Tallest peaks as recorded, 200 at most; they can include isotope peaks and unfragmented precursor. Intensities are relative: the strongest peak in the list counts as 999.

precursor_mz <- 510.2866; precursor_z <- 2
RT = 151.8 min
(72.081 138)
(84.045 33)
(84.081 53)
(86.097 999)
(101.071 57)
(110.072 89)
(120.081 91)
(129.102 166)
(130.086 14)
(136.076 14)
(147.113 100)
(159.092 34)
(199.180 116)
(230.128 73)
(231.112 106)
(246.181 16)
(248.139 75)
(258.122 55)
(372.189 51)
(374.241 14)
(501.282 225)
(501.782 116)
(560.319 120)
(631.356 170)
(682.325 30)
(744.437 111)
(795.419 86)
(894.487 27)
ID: QFLAWQVK
ID confidence: high, 99%
Elemental formula: C50H74N12O11 | Calculated monoisotopic mass: 1018.5600 Da | Mass error: -1.3 ppm | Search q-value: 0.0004 | Protein: Probable malate:quinone oxidoreductase 3 (mqo3, Q88IS4) | Protein's organism: Pseudomonas putida
Assigned peaks:
immonium V 72.081
immonium Q-NH3 84.045
immonium K-NH3 84.081
immonium L/I 86.097
a1 101.071
immonium F 120.081
y1-H2O 129.102
y1-NH3 130.086
y1 147.113
immonium W 159.092
y2 246.181
a2 248.139
b2-H2O 258.122
b3-NH3 372.189
y3 374.241
precursor-H2O²⁺ 501.282
precursor-H2O²⁺+i 501.782
y4 560.319
y5 631.356
y6 744.437

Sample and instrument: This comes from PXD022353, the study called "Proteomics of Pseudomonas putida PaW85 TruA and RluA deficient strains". The sample was taken from Pseudomonas putida KT2440. Conditions of this sample: strain: PaW85 (KT2440 isogenic); material: whole cells; genotype: truA deletion; medium: M9 glucose + casamino acids; time: mid-log phase. The enzyme used for digestion was trypsin. Acquired on LTQ Orbitrap XL.